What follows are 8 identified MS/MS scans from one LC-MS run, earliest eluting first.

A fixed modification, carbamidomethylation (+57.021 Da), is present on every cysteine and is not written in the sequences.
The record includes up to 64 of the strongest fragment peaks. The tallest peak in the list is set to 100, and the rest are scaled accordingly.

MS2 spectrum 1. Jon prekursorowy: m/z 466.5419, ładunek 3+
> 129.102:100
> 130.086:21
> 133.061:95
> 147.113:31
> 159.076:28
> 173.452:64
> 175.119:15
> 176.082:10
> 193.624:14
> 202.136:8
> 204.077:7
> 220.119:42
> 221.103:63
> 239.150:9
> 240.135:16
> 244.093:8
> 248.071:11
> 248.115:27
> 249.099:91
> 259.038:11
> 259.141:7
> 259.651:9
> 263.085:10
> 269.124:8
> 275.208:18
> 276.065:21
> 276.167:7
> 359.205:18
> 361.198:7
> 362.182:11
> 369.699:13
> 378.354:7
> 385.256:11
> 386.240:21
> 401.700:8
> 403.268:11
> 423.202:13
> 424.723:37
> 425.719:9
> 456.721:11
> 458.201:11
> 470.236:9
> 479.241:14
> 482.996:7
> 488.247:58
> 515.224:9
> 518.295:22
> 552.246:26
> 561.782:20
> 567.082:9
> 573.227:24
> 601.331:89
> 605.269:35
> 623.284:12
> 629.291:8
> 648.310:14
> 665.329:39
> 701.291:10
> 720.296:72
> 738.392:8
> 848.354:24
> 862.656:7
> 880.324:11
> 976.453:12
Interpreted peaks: y1 +K (147.113); y2 +K (275.208); y3 +Q (403.268); y3^2+ (202.136); y4 +N(deam) (518.295); y4^2+ (259.651); y8^2+ (488.247); y9^2+ +F (561.782); b2 +DC (276.065); b7 (880.324); y1-H2O (129.102); y1-NH3 (130.086); y3-H2O (385.256); y3-NH3 (386.240); y3-NH3^2+ (193.624); y8-H2O^2+ (479.241); a2 (248.071)
Top hit: DCFERGDN(deam)QKK 0.99

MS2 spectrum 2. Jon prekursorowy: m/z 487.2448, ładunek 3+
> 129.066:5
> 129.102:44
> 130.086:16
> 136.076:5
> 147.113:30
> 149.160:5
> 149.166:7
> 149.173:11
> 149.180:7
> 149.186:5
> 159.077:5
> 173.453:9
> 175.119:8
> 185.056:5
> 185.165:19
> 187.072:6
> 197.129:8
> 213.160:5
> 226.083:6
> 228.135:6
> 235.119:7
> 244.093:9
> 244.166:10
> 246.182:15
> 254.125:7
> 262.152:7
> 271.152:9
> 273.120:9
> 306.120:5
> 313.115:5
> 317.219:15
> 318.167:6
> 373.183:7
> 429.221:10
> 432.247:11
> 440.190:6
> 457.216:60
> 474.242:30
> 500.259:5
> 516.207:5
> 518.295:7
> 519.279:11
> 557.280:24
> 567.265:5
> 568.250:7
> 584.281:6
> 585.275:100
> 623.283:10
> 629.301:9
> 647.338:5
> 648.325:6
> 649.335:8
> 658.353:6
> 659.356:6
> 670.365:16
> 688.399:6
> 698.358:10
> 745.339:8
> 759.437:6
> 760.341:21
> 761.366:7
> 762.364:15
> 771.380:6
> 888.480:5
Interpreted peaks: y1 +K (147.113); y2 +V (246.182); y3 +A (317.219); y4 +N(deam) (432.247); y5 +S (519.279); y6 +E (648.325); y7 +N (762.364); b2 +NR (271.152); b4 +GE (457.216); b5 +Q (585.275); b6 +I (698.358); y1-H2O (129.102); y1-NH3 (130.086); y7-NH3 (745.339); y8-H2O^2+ (429.221); b2-NH3 (254.125); b4-NH3 (440.190); b5-H2O (567.265); b5-NH3 (568.250); a5 (557.280); a6 (670.365); internal-GE-CO (159.077); internal-GE (187.072); internal-NE-H2O (226.083); internal-IN (228.135); internal-NE (244.093)
Top hit: NRGEQINESN(deam)AVK 0.95

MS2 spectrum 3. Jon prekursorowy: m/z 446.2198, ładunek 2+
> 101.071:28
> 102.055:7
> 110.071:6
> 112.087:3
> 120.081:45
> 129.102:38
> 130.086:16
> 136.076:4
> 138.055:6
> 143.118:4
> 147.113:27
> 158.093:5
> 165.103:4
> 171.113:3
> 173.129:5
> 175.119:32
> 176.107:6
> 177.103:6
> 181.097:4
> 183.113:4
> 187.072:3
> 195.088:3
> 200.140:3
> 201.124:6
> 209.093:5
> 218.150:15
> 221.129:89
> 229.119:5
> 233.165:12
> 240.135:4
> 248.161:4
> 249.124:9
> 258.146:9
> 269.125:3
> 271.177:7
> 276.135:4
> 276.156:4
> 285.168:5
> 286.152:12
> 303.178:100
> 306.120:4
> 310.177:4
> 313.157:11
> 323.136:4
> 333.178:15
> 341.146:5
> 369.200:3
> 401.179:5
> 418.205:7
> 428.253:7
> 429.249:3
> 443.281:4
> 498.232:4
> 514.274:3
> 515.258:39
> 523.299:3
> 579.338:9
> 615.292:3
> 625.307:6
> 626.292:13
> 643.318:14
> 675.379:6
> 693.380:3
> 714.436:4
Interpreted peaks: y1 +R (175.119); y2 +Q (303.178); y3 +N(deam) (418.205); y4 +P (515.258); y5 +Q (643.318); b2 +TF (249.124); y1-NH3 (158.093); y2-H2O (285.168); y2-NH3 (286.152); y3-NH3 (401.179); y4-NH3 (498.232); y5-NH3 (626.292); a2 (221.129); internal-FQ (276.135); internal-QPN(deam) (341.146); imm Q (101.071); imm R-NH3 (112.087); imm F (120.081)
Top hit: TFQPN(deam)QR 0.99

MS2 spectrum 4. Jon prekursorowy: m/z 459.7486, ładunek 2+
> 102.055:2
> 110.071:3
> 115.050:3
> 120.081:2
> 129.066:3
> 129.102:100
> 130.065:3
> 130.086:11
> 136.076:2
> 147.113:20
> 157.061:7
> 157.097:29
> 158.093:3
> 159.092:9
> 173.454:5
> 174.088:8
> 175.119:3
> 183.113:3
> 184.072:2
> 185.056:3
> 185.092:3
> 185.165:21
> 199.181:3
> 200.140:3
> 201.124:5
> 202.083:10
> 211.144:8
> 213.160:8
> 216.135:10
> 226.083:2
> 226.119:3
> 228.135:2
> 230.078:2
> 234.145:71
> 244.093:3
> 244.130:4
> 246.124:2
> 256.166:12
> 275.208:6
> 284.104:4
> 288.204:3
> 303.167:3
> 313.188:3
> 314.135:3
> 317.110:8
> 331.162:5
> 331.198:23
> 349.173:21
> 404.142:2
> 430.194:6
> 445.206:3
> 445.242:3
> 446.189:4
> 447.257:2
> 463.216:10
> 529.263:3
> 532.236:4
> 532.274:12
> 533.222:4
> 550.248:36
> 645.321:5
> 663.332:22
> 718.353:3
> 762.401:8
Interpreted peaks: y1 +K (147.113); y2 +S (234.145); y3 +N(deam) (349.173); y4 +N (463.216); y5 +S (550.248); y6 +L (663.332); y7 +V (762.401); b2 +GV (157.097); b3 +V (256.166); y1-NH3 (130.086); y2-H2O (216.135); y3-H2O (331.162); y4-H2O (445.206); y4-NH3 (446.189); y5-H2O (532.236); y5-NH3 (533.222); y6-H2O (645.321); a2 (129.102); internal-SN-CO (174.088); internal-LS-H2O (183.113); internal-SN-H2O (184.072); internal-VL-CO (185.165); internal-LS (201.124); internal-SN (202.083); internal-VL (213.160); internal-NN(deam) (230.078); internal-SNN(deam) (317.110); internal-SNN(deam)S (404.142); internal-LSNN(deam) (430.194)
Top hit: GVVLSNN(deam)SK 0.99

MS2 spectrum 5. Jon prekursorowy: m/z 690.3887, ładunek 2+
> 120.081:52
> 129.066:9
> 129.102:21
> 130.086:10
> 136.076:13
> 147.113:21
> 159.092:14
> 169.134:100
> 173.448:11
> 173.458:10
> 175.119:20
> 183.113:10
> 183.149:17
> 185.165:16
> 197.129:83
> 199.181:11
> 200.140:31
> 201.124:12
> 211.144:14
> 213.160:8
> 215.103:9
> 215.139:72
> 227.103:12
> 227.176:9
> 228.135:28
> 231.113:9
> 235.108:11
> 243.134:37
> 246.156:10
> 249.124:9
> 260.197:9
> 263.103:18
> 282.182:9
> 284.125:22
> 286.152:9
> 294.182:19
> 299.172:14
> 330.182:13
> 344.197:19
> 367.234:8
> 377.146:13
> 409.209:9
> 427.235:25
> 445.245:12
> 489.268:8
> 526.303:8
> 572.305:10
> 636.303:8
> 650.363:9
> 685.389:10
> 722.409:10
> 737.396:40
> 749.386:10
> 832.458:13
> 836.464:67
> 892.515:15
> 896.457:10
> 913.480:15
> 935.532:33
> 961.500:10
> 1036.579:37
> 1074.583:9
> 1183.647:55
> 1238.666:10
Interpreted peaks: y1 +R (175.119); y5 (650.363); y6 +S (737.396); y7 +V (836.464); y8 +V (935.532); y9 +T (1036.579); y10 +F (1183.647); b2 +PV (197.129); b3 +F (344.197); b4 +T (445.245); y2-NH3 (286.152); b4-H2O (427.235); b5-H2O (526.303); a2 (169.134); internal-TV-H2O (183.113); internal-TV (201.124); internal-FT-H2O (231.113); internal-SF (235.108); internal-FT (249.124); imm F (120.081)
Top hit: PVFTVVSSFIQR 0.99

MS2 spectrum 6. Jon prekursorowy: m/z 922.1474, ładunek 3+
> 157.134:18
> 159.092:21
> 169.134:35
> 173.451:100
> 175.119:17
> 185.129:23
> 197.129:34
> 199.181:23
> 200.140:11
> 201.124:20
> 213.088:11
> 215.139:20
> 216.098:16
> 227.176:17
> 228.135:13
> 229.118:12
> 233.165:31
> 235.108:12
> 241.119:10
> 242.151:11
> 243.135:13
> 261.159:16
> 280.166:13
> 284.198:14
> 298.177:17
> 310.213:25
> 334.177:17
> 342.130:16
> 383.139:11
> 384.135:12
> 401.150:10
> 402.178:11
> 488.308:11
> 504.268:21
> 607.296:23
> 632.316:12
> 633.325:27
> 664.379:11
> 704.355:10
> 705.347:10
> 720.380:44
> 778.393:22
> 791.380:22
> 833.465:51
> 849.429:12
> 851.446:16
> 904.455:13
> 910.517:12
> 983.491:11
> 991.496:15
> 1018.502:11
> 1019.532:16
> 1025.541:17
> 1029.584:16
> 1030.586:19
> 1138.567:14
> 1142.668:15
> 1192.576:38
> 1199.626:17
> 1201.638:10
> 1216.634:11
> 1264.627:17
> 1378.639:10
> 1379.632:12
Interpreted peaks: y4 (504.268); y7 +SFI (851.446); y10 +PDE (1192.576); y12 +GE (1378.639); b6 (607.296); b7 +I (720.380); b8 +I (833.465); b10 +PV (1029.584); b11 +L (1142.668); b19-NH3^2+ (991.496); internal-IPV (310.213); internal-EPD (342.130); b10 iso1 (1030.586); y12 iso1 (1379.632)
Top hit: IHGANNIIPVLIEGEPDESFIDELK picked at isotope +2 0.90

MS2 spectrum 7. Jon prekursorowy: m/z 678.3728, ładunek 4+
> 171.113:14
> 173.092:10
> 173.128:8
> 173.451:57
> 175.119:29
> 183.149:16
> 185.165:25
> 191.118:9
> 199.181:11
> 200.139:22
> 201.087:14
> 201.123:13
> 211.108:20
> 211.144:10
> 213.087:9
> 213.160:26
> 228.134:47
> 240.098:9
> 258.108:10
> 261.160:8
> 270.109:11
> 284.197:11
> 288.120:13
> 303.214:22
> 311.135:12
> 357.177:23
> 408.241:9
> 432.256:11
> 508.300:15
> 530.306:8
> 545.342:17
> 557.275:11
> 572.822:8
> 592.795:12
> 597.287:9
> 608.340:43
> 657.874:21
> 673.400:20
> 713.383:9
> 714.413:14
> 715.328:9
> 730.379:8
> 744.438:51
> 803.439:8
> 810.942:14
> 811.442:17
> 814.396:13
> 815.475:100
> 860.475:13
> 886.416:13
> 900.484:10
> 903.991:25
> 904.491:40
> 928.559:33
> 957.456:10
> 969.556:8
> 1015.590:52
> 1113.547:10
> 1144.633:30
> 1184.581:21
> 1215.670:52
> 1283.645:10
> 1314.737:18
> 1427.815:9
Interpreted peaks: y1 +R (175.119); y2 +K (303.214); y3 +E (432.256); y4 +I (545.342); y5 +Q (673.400); y6 +A (744.438); y7 +A (815.475); y7^2+ (408.241); y8 +I (928.559); y9 +S (1015.590); y9^2+ (508.300); y10 +E (1144.633); y10^2+ (572.822); y11 +A (1215.670); y11^2+ (608.340); y12 +V (1314.737); y12^2+ (657.874); y13 +L (1427.815); y13^2+ (714.413); b2 +VQ (228.134); b3 +E (357.177); b6 +IKD (713.383); b10 (1113.547); b10^2+ (557.275); b11 +A (1184.581); b11^2+ (592.795); b12 +V (1283.645); b2-NH3 (211.108); a2 (200.139); internal-AV (171.113); internal-AE-CO (173.092); internal-SI-CO (173.128); internal-VL-CO (185.165); internal-AE (201.087); internal-SI (201.123); internal-VL (213.160); internal-QE-H2O (240.098); internal-QE (258.108); internal-AES-H2O (270.109); internal-AVL (284.197); internal-AES (288.120)
Top hit: VQEIKDLN(deam)GDAVLVAESIAAQIEKR 0.90

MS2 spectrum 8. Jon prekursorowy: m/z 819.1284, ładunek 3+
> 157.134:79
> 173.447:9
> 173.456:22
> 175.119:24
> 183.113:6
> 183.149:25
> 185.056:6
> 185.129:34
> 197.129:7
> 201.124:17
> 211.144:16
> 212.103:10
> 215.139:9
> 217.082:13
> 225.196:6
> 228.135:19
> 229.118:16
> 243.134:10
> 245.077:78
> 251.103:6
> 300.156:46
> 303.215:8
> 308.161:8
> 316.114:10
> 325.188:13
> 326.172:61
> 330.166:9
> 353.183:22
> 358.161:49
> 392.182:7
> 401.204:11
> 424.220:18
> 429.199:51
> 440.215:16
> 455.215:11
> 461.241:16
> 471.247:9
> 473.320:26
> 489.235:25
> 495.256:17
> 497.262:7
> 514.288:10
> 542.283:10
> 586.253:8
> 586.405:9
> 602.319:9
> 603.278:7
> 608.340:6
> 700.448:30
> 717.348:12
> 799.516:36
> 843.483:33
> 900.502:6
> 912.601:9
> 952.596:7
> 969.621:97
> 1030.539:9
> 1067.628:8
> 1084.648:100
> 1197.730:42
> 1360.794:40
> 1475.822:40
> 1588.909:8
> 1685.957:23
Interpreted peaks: y1 +R (175.119); y2 +K (303.215); y4 +GI (473.320); y5 +I (586.405); y6 +N (700.448); y7 +V (799.516); y8 +L (912.601); y9 +G (969.621); y10 +D (1084.648); y11 +I (1197.730); y12 +Y (1360.794); y13 +D (1475.822); y14 +L (1588.909); y15 +P (1685.957); y15^2+ (843.483); y16^2+ +N (900.502); b2 +AI (185.129); b3 +D (300.156); b4 +E (429.199); b5 +I (542.283); y9-NH3 (952.596); y10-NH3 (1067.628); a2 (157.134); a4 (401.204); a5 (514.288); internal-PL-CO (183.149); internal-ID-CO (201.124); internal-PL (211.144); internal-NP (212.103); internal-EI-CO (215.139); internal-DE-CO (217.082); internal-LN (228.135); internal-ID (229.118); internal-EI (243.134); internal-DE (245.077); internal-LNP (325.188); internal-PLD (326.172); internal-IDE (358.161); internal-LDY (392.182); internal-NPLD (440.215); internal-IDEI (471.247); internal-PLDY (489.235); internal-PLDYI (602.319); internal-PLDYID (717.348)
Top hit: AIDEILNPLDYIDGLVNIGIKR picked at isotope +1 0.99

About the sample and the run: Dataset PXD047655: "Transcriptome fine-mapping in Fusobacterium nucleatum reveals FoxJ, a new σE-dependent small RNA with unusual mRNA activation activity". The sample under study is from Fusobacterium nucleatum subsp. nucleatum ATCC 23726. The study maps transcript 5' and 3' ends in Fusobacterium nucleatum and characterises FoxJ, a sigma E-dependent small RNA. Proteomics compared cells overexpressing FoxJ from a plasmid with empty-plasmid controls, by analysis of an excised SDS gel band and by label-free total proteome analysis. Recorded for this sample: strain: ATCC 23726; material: cells; genome: NZ_CP028109.1. The peptides come from proteins digested with trypsin. The instrument in this experiment was Orbitrap Fusion; ions were fragmented by HCD.